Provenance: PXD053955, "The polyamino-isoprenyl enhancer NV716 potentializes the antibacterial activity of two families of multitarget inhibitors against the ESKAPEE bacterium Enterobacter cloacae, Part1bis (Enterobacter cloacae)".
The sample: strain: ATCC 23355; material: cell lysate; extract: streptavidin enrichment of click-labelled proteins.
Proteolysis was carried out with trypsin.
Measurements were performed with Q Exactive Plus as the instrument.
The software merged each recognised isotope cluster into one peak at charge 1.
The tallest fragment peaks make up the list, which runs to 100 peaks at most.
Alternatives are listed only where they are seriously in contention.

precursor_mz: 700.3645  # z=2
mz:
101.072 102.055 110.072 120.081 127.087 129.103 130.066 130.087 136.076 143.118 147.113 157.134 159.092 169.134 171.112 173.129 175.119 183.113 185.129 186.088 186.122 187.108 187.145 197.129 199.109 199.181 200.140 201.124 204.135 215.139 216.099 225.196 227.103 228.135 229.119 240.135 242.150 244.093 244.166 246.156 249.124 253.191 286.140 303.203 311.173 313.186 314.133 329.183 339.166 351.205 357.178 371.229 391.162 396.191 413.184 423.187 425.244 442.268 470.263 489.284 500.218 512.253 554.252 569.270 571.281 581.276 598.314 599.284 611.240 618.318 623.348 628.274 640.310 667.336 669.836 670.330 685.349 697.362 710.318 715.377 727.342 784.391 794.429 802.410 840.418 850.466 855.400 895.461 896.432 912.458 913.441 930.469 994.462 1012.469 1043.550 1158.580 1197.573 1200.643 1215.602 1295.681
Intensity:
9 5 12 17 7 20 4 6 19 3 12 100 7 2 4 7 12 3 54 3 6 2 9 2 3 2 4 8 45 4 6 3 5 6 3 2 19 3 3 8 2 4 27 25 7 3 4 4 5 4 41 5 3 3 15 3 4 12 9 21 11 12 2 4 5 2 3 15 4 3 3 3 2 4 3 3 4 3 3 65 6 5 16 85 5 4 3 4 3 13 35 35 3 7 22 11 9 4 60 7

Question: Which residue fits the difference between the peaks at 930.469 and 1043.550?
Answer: A difference of 113.081 is observed; it matches leucine or isoleucine (L/I), residue mass 113.084.

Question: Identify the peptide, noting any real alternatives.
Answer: ALGDLQSPEWVGK (almost certain, 99%)

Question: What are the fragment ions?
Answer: 147.113 -> y1 +K | 204.135 -> y2 +G | 303.203 -> y3 +V | 489.284 -> y4 +W | 715.377 -> y6 +PE | 802.410 -> y7 +S | 930.469 -> y8 +Q | 1043.550 -> y9 +L | 1158.580 -> y10 +D | 1215.602 -> y11 +G | 185.129 -> b2 +AL | 242.150 -> b3 +G | 357.178 -> b4 +D | 470.263 -> b5 +L | 598.314 -> b6 +Q | 685.349 -> b7 +S | 129.103 -> y1-18 | 130.087 -> y1-17 | 186.122 -> y2-18 | 187.108 -> y2-17 | 697.362 -> y6-18 | 912.458 -> y8-18 | 913.441 -> y8-17 | 571.281 -> y10-17^2 | 339.166 -> b4-18 | 667.336 -> b7-18 | 157.134 -> a2 | 329.183 -> a4 | 442.268 -> a5 | 143.118 -> int. LG-28 | 171.112 -> int. LG | 199.109 -> int. PE-28 | 201.124 -> int. DL-28 | 216.099 -> int. QS | 227.103 -> int. PE | 229.119 -> int. DL | 286.140 -> int. LGD | 314.133 -> int. SPE | 413.184 -> int. PEW | 500.218 -> int. SPEW | 512.253 -> int. PEWV | 569.270 -> int. PEWVG | 101.072 -> immonium Q | 102.055 -> immonium E | 159.092 -> immonium W